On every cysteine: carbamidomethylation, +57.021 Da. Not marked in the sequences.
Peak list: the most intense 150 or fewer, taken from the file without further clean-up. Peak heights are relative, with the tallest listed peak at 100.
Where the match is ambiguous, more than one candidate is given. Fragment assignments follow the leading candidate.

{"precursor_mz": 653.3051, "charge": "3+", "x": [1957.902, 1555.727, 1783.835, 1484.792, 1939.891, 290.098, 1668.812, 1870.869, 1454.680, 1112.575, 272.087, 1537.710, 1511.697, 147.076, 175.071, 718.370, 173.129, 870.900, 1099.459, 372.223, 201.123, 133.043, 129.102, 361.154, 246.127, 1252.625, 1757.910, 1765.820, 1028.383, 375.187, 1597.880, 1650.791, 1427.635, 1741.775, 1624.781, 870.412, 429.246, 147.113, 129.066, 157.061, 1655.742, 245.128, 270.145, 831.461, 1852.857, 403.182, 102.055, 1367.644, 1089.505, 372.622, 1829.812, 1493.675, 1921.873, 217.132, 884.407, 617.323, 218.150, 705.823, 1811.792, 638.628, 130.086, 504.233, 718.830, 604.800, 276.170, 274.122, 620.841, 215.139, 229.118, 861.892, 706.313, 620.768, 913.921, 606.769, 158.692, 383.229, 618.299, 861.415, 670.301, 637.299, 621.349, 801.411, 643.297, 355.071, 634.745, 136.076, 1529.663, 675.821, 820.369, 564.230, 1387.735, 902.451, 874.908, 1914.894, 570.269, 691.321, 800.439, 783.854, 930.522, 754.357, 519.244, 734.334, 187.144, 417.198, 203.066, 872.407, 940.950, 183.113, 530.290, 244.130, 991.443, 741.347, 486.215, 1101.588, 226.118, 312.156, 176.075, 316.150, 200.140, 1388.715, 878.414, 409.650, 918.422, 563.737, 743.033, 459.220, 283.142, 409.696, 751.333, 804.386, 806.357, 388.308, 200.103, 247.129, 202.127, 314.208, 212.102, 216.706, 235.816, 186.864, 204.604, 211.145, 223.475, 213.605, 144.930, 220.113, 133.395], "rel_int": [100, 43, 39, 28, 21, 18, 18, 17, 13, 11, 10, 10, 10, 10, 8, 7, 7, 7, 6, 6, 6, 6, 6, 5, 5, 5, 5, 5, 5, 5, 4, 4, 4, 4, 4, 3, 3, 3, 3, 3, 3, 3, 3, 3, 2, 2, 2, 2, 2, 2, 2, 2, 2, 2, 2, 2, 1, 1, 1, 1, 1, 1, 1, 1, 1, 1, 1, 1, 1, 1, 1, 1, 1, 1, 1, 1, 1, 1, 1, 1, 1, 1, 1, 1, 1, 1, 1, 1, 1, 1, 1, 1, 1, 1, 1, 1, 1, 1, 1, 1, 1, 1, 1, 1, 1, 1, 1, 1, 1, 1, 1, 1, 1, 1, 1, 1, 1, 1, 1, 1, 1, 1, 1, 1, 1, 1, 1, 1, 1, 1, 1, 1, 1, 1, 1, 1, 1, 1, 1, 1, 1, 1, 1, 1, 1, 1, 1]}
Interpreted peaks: 147.113 y1, 218.150 y2, 429.246 y4, 530.290 y5, 617.323 y6, 718.370 y7, 831.461 y8, 930.522 y9, 1101.588 y11, 1367.644 y13, 1454.680 y14, 1555.727 y15, 1668.812 y16, 1783.835 y17, 1870.869 y18, 175.071 b2, 290.098 b3, 403.182 b4, 504.233 b5, 1028.383 b10, 1529.663 b15, 1811.792 b18, 129.102 y1-H2O, 130.086 y1-NH3, 200.140 y2-H2O, 201.123 y2-NH3, 675.821 y13-NH3 2+, 1537.710 y15-H2O, 1650.791 y16-H2O, 1765.820 y17-H2O, 1852.857 y18-H2O, 157.061 b2-H2O, 272.087 b3-H2O, 486.215 b5-H2O, 147.076 a2, 375.187 a4, 1957.902 prec, 187.144 internal-IT-CO, 203.066 internal-SD, 212.102 internal-PN, 215.139 internal-IT, 229.118 internal-DI, 283.142 internal-PNA, 314.208 internal-VLT, 316.150 internal-SDI, 417.198 internal-SDIT, 176.075 b2 13C, 202.127 y2-NH3 13C
ID: SSDITSDLGNVLTSTPNAK, carrying a calcium ion in place of two protons (+37.947 Da) at an undetermined site (fairly confident, 90%)
Neutral mass: 1956.893 Da

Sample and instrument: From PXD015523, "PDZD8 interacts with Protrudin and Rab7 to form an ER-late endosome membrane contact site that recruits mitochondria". Derived from Homo sapiens. Experimental condition: strain: HCT116; material: cells; treatment: DSP crosslinking; extract: immunoprecipitation, on-bead tryptic digest. Digestion: trypsin. Recorded on Q Exactive Plus. Fragments with a clear isotope pattern were recalculated as singly charged ions.